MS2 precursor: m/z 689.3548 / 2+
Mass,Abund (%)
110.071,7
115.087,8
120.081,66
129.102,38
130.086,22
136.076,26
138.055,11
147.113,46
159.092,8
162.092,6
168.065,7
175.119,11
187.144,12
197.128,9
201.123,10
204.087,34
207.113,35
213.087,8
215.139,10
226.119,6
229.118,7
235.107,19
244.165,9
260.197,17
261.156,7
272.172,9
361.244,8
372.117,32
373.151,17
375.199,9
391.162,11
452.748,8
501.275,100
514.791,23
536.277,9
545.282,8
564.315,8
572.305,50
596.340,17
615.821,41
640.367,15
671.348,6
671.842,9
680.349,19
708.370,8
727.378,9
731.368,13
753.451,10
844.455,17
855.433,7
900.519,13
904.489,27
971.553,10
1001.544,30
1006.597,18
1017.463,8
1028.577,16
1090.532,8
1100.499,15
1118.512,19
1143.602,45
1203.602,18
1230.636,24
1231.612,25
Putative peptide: no confident match

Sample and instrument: The sample originates from Homo sapiens. The sample: material: intervertebral disc; extract: 4M guanidine hydrochloride extract, tryptic peptides; fraction: high pH reversed-phase fraction 2. Peptides were generated by digestion with trypsin. Run on Orbitrap Fusion Lumos, fragmented with HCD.